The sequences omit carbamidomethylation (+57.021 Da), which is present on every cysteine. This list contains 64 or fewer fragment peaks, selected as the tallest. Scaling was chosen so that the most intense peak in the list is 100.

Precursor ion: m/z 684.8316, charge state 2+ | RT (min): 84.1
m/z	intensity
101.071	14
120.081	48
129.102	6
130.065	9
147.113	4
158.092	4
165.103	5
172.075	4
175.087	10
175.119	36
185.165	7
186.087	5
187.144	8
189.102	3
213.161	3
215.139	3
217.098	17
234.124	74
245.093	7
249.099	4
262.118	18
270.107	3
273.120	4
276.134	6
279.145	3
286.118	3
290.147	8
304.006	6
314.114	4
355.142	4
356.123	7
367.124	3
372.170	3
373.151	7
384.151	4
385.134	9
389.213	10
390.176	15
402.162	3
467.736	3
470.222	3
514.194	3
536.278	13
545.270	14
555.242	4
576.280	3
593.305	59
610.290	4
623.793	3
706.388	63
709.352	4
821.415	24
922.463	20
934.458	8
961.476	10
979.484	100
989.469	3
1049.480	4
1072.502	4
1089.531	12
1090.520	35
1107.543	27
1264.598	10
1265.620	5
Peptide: NFQGTDIGFVDR
Match confidence: 99%
Modified residues: none
Molecular formula: C60H89N17O20
Calculated mass: 1367.6470 Da
Stretches of unproven order: N1-F2
Peak identities:
175.119,y1
290.147,y2
389.213,y3
536.278,y4
593.305,y5
706.388,y6
821.415,y7
922.463,y8
979.484,y9
1107.543,y10
262.118,b2
390.176,b3
158.092,y1-17
273.120,y2-17
576.280,y5-17
961.476,y9-18
1089.531,y10-18
1090.520,y10-17
545.270,y10-18^2
245.093,b2-17
372.170,b3-18
373.151,b3-17
234.124,a2
186.087,int QG
276.134,int FQ
402.162,int QGTD
101.071,imm(Q)
120.081,imm(F)

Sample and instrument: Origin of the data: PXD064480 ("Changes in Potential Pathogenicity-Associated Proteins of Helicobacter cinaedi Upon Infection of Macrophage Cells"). Derived from Helicobacter cinaedi CCUG 18818 = ATCC BAA-847. Experimental condition: strain: ATCC BAA-847. Proteolysis: trypsin. Acquisition instrument: Q Exactive HF.